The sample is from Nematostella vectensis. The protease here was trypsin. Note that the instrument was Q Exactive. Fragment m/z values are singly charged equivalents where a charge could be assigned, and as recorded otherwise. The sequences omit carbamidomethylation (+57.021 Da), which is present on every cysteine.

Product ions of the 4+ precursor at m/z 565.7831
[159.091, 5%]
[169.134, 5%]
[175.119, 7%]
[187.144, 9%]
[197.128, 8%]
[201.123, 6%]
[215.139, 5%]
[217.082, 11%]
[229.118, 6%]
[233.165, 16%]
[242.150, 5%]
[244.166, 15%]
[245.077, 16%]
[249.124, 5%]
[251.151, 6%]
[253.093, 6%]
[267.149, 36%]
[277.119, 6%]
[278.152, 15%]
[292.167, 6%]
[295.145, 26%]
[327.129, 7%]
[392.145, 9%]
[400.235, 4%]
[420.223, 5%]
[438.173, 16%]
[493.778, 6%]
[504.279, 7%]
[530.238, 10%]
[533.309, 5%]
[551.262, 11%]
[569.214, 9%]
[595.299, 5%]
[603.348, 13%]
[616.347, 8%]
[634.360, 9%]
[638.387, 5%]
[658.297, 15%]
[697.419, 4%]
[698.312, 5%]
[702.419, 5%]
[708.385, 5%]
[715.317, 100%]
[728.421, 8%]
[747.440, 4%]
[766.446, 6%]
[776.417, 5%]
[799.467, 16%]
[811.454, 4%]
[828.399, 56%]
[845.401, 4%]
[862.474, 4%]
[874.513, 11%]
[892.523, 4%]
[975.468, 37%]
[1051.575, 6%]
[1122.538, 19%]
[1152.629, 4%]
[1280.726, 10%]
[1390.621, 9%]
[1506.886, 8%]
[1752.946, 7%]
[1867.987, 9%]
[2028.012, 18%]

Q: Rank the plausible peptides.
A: YKQLTLDEFFFIGGAHDMK
Estimated confidence: very strong, 99%

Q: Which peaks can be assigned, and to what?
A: 715.317 -> y7; 828.399 -> y8; 975.468 -> y9; 1122.538 -> y10; 278.152 -> y2; 658.297 -> y6; 530.238 -> y4; 634.360 -> b5; 392.145 -> DEF internal; 616.347 -> b5-H2O; 292.167 -> b2; 533.309 -> b4; 420.223 -> b3; 862.474 -> b7; 747.440 -> b6

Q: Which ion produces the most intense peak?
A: Identity of m/z 715.317: y7 - the last 7 residues (GGAHDMK), charge 1+.

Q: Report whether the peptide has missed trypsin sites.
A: 1: after K2.

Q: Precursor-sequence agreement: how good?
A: The expected m/z is 565.7831, making the error -0.1 ppm.